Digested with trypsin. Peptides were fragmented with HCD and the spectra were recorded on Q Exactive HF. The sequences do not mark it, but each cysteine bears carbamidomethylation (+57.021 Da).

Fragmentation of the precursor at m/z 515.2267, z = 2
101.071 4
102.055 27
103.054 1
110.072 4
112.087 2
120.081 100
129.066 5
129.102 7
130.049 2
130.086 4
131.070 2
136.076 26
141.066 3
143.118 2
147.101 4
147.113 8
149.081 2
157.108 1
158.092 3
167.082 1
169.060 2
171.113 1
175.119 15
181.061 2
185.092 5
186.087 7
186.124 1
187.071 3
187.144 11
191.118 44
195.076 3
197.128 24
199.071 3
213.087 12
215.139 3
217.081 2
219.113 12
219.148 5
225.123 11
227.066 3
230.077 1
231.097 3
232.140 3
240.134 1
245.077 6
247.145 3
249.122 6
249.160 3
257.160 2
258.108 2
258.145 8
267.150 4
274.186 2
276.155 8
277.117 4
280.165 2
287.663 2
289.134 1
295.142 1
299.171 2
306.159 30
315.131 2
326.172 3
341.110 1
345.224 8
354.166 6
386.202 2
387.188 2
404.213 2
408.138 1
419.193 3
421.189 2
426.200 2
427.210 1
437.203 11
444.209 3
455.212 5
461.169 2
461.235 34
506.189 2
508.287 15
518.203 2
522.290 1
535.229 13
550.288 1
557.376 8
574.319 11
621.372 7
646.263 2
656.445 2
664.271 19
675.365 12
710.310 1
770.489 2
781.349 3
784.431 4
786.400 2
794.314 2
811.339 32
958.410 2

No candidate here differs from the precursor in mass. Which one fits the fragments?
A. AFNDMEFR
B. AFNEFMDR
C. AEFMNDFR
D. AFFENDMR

D. A count of matched b and y ions gives 4 for A, 5 for B, 2 for C and 8 for D.

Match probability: 99%
Peaks accounted for:
mz,ion
102.055,E immonium
112.087,R-NH3 immonium
120.081,F immonium
157.108,y1-H2O
158.092,y1-NH3
175.119,y1
191.118,a2
219.113,b2
289.134,y2-NH3
306.159,y2
421.189,y3
506.189,internal FEND
518.203,y4-NH3
535.229,y4
646.263,y5-H2O
664.271,y5
794.314,y6-NH3
811.339,y6
958.410,y7